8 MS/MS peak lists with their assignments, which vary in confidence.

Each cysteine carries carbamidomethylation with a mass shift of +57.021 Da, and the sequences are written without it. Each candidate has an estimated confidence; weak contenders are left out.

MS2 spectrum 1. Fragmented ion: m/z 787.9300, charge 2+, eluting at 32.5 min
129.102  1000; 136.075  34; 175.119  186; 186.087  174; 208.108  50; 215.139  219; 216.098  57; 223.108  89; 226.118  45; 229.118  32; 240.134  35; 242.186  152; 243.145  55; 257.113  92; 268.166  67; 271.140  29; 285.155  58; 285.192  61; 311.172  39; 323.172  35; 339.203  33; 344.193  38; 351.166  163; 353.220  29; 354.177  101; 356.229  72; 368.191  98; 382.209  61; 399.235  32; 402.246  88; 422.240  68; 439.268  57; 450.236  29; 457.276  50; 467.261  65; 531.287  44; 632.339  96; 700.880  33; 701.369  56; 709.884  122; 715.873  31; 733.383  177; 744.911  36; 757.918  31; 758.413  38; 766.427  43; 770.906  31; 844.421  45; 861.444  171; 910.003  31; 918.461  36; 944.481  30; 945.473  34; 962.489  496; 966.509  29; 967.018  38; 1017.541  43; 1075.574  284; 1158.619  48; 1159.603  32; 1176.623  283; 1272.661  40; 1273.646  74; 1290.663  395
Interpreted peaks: 175.119 = y1; 402.246 = y3; 531.287 = y4; 632.339 = y5; 733.383 = y6; 861.444 = y7; 962.489 = y8; 1075.574 = y9; 1176.623 = y10; 1290.663 = y11; 709.884 = y12(2+); 285.192 = b2; 399.235 = b3; 700.880 = b12(2+); 844.421 = y7-NH3; 944.481 = y8-H2O; 1158.619 = y10-H2O; 1159.603 = y10-NH3; 1272.661 = y11-H2O; 1273.646 = y11-NH3; 701.369 = y12-NH3(2+); 268.166 = b2-NH3; 382.209 = b3-NH3; 129.102 = a1; 215.139 = internal TL; 216.098 = internal NT; 243.145 = internal KN; 344.193 = internal KNT; 457.276 = internal KNTL
Peptide matches:
1. (+43.01)-LKNTLTQTTENLR, 99%

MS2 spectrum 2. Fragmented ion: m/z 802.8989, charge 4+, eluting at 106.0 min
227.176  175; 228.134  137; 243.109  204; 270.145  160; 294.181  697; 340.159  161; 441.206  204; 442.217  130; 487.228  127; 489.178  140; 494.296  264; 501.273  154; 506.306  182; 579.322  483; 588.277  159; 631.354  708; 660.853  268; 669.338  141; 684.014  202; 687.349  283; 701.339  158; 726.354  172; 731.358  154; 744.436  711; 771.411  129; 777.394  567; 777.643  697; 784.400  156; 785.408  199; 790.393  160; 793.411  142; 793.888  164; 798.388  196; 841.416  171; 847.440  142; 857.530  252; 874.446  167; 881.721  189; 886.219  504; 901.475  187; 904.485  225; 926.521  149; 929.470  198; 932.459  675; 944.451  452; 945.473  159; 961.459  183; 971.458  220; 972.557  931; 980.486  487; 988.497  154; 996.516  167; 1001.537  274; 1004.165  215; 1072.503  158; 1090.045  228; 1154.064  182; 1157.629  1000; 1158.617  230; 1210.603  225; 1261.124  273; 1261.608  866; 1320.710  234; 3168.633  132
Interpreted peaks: 294.181 = y2; 494.296 = y4; 631.354 = y5; 744.436 = y6; 857.530 = y7; 972.557 = y8; 1157.629 = y10; 579.322 = y10(2+); 1320.710 = y11; 660.853 = y11(2+); 932.459 = y16(2+); 996.516 = y17(2+); 1154.064 = y20(2+); 1210.603 = y21(2+); 1261.124 = y22(2+); 777.394 = y28(4+); 270.145 = b3; 441.206 = b5; 588.277 = b6; 687.349 = b7; 901.475 = b9; 944.451 = b18(2+); 669.338 = b7-H2O; 798.388 = p-NH3(4+); 227.176 = internal LL; 243.109 = internal AGN; 340.159 = internal PAGN; 487.228 = internal PAGNF; 777.643 = y28(4+) M+1
Peptide matches:
1. TPAGNFVTLEEGKGDLEEYGQDLLHTVFK selected as M+1, 90%

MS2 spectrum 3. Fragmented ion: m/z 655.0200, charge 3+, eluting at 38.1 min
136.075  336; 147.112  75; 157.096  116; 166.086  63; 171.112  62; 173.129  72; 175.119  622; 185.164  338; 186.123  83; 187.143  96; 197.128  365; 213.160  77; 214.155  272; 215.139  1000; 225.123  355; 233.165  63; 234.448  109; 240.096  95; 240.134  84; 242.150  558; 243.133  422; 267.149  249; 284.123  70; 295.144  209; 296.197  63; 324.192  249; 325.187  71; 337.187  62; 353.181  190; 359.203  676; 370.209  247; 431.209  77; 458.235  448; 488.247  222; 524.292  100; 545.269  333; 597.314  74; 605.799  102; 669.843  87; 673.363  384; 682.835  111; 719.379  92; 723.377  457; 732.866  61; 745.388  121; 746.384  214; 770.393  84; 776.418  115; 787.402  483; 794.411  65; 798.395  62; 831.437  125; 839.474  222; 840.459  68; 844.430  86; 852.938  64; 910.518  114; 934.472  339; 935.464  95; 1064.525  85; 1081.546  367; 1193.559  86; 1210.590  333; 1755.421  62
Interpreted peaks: 175.119 = y1; 359.203 = y3; 488.247 = y4; 673.363 = y6; 337.187 = y6(2+); 787.402 = y7; 934.472 = y8; 1081.546 = y9; 1210.590 = y10; 605.799 = y10(2+); 669.843 = y11(2+); 719.379 = y12(2+); 157.096 = b1; 1064.525 = y9-NH3; 1193.559 = y10-NH3; 831.437 = y14-NH3(2+); 267.149 = b2-H2O; 794.411 = b13-NH3(2+); 370.209 = internal QQL
Peptide matches:
1. (+43.01)-IQQLVKEFFNGKEPSR, 60%
2. IQQLVK(+43.01)EFFNGKEPSR, 35%
The site of the modification is ambiguous.

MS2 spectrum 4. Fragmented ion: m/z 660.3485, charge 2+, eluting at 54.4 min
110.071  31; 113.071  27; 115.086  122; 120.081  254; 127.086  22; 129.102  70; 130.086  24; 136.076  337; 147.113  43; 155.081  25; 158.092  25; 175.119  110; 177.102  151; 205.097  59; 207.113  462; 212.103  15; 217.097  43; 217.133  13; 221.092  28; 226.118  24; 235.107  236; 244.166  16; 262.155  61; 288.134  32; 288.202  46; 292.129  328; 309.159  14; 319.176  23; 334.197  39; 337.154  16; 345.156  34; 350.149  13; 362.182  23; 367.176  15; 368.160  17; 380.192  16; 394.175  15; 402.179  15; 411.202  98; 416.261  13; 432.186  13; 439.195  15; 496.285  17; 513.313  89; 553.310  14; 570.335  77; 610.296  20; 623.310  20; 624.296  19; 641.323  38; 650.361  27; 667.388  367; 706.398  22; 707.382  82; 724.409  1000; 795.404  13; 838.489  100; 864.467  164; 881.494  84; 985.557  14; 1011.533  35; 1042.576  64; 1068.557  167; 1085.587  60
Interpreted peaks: 175.119 = y1; 288.202 = y2; 416.261 = y3; 513.313 = y4; 570.335 = y5; 667.388 = y6; 334.197 = y6(2+); 724.409 = y7; 881.494 = y8; 1085.587 = y10; 235.107 = b2; 292.129 = b3; 439.195 = b4; 158.092 = y1-NH3; 496.285 = y4-NH3; 553.310 = y5-NH3; 650.361 = y6-NH3; 707.382 = y7-NH3; 864.467 = y8-NH3; 1011.533 = y9-NH3; 1068.557 = y10-NH3; 217.097 = b2-H2O; 207.113 = a2; 411.202 = a4; 127.086 = internal GP-CO; 155.081 = internal GP; 177.102 = internal GF-CO; 205.097 = internal GF; 212.103 = internal GPG; 221.092 = internal YG; 226.118 = internal PQ; 362.182 = internal GFR(+0.98); 368.160 = internal YGF; 380.192 = internal PGPQ; 120.081 = F immonium; 136.076 = Y immonium
Peptide matches:
1. AYGFR(+0.98)GPGPQLR, 99%

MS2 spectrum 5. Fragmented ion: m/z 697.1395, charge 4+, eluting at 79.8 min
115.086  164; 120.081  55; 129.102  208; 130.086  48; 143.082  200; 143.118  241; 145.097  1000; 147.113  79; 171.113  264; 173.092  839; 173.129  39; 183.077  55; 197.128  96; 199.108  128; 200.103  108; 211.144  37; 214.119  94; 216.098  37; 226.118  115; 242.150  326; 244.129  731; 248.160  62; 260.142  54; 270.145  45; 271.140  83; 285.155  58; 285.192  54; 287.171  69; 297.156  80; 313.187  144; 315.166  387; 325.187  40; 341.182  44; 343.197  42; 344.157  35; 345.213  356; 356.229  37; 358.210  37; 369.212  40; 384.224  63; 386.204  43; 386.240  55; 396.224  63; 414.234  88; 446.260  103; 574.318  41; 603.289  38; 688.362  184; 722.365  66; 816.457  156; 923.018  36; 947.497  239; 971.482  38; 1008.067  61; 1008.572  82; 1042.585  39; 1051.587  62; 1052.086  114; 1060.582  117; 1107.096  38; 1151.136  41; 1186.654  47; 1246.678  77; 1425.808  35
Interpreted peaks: 147.113 = y1; 248.160 = y2; 345.213 = y3; 446.260 = y4; 574.318 = y5; 688.362 = y6; 816.457 = y7; 947.497 = y8; 1060.582 = y9; 1246.678 = y11; 923.018 = y16(2+); 1008.067 = y18(2+); 1051.587 = y19(2+); 1151.136 = y21(2+); 1186.654 = y22(2+); 173.092 = b2; 244.129 = b3; 315.166 = b4; 414.234 = b5; 129.102 = y1-H2O; 130.086 = y1-NH3; 1107.096 = y20-NH3(2+); 226.118 = b3-H2O; 297.156 = b4-H2O; 396.224 = b5-H2O; 145.097 = a2; 287.171 = a4; 386.240 = a5; 115.086 = internal AA-CO; 143.082 = internal AA; 143.118 = internal AV-CO; 171.113 = internal AV; 199.108 = internal TP; 200.103 = internal AQ; 214.119 = internal AAA; 216.098 = internal QS; 242.150 = internal AAV; 260.142 = internal MK; 271.140 = internal AAQ; 313.187 = internal AAAV; 344.157 = internal NQT; 386.204 = internal QSGI; 1008.572 = y18(2+) M+1; 1052.086 = y19(2+) M+1
Peptide matches:
1. TAAAVAAQSGILDRTISVIMKNQTPTK, 99%

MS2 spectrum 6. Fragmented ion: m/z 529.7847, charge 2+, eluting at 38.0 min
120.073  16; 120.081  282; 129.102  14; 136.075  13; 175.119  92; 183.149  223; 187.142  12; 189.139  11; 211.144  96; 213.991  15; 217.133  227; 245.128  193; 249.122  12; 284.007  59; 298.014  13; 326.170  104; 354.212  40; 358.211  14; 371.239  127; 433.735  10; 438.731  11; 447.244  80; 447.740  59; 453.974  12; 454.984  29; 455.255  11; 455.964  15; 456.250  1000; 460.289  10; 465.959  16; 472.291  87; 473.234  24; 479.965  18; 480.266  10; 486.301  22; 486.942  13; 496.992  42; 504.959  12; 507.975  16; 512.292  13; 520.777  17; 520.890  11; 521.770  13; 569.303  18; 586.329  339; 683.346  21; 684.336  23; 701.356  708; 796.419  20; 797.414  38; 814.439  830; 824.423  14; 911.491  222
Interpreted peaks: 175.119 = y1; 371.239 = y3; 472.291 = y4; 586.329 = y5; 701.356 = y6; 814.439 = y7; 911.491 = y8; 456.250 = y8(2+); 245.128 = b2; 358.211 = b3; 473.234 = b4; 354.212 = y3-NH3; 455.255 = y4-NH3; 569.303 = y5-NH3; 683.346 = y6-H2O; 684.336 = y6-NH3; 797.414 = y7-NH3; 447.244 = y8-H2O(2+); 447.740 = y8-NH3(2+); 217.133 = a2; 520.777 = p-H2O(2+); 183.149 = internal PL-CO; 211.144 = internal PL; 326.170 = internal PLD; 120.081 = F immonium
Peptide matches:
1. FPLDNTPVR, 99%

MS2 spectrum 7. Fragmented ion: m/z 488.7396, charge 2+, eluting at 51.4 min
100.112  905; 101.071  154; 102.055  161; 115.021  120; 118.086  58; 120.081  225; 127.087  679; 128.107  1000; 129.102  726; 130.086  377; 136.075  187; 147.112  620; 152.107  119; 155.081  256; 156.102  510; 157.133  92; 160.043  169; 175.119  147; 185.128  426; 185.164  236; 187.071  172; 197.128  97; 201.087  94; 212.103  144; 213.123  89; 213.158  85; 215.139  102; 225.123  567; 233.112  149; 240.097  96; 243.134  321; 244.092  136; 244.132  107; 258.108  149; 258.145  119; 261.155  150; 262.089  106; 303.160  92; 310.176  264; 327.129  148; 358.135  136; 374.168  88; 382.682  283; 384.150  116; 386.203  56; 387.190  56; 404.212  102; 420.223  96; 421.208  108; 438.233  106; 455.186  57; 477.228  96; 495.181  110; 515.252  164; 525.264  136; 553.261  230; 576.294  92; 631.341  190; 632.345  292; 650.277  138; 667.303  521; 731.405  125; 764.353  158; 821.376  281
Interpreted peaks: 147.112 = y1; 438.233 = y3; 553.261 = y4; 764.353 = y6; 382.682 = y6(2+); 821.376 = y7; 156.102 = b1; 213.123 = b2; 310.176 = b3; 667.303 = b6; 129.102 = y1-H2O; 130.086 = y1-NH3; 420.223 = y3-H2O; 421.208 = y3-NH3; 374.168 = y6-NH3(2+); 650.277 = b6-NH3; 128.107 = a1; 185.128 = a2; 327.129 = internal PND; 358.135 = internal NDQ; 384.150 = internal GPND; 455.186 = internal PNDQ; 101.071 = Q immonium; 136.075 = Y immonium
Peptide matches:
1. (+42.01)-LGPNDQYK, 99%

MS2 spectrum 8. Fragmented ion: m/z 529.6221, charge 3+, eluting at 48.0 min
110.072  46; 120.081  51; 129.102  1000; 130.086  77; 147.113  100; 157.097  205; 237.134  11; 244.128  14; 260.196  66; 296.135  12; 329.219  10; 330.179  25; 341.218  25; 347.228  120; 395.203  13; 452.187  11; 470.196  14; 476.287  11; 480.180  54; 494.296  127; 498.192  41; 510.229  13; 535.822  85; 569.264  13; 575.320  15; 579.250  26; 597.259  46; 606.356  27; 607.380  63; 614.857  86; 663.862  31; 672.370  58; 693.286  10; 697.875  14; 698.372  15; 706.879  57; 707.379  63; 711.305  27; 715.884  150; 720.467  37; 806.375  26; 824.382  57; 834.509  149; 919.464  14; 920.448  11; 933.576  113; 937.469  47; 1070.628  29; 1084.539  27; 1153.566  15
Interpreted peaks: 147.113 = y1; 260.196 = y2; 347.228 = y3; 494.296 = y4; 607.380 = y5; 720.467 = y6; 834.509 = y7; 933.576 = y8; 1070.628 = y9; 535.822 = y9(2+); 614.857 = y11(2+); 672.370 = y12(2+); 715.884 = y13(2+); 157.097 = b2; 244.128 = b3; 130.086 = y1-NH3; 329.219 = y3-H2O; 476.287 = y4-H2O; 663.862 = y12-NH3(2+); 706.879 = y13-H2O(2+); 707.379 = y13-NH3(2+); 129.102 = a2; 237.134 = internal HV; 296.135 = internal GTH; 341.218 = internal NIL; 395.203 = internal GTHV; 110.072 = H immonium; 120.081 = F immonium
Peptide matches:
1. GVSN(+0.98)GTHVNILFSLK, 99%

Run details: The analysed material came from Homo sapiens. The protease used was trypsin. Fragmentation = HCD.